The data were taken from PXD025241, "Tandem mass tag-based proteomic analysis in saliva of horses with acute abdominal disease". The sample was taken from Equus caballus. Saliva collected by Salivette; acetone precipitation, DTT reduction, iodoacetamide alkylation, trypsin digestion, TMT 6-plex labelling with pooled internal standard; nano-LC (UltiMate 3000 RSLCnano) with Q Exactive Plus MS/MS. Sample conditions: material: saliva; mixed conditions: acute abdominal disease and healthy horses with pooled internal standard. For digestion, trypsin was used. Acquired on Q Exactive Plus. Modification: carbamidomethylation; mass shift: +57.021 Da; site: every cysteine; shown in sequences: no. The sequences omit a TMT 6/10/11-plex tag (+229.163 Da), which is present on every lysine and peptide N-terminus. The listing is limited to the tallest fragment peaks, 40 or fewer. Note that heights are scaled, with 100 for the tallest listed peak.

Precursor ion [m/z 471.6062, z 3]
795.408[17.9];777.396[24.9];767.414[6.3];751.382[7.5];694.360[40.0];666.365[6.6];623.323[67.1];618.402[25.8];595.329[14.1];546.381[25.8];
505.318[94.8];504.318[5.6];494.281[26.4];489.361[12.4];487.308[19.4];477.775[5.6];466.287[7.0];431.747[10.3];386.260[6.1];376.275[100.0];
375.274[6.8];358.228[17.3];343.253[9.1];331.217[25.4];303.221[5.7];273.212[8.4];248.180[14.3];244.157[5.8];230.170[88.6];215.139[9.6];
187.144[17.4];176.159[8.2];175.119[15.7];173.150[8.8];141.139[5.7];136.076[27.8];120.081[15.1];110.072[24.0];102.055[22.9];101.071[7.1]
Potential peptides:
1. TYEATLEK - 99%
Bonds covered: 7 of 7; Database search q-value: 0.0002; Protein: Albumin (ALB, P35747); Location: 375-382; Species: Equus caballus; Order taken from the database: none
Identified fragments: 376.275 y1 +K, 505.318 y2 +E, 618.402 y3 +L, 331.217 b1 +T, 494.281 b2 +Y, 623.323 b3 +E, 694.360 b4 +A, 795.408 b5 +T, 487.308 y2-H2O, 244.157 y2-H2O++, 777.396 b5-H2O, 303.221 a1, 466.287 a2, 595.329 a3, 666.365 a4, 767.414 a5, 187.144 TL-CO internal, 215.139 TL internal, 102.055 imm E, 136.076 imm Y, 230.170 whole tag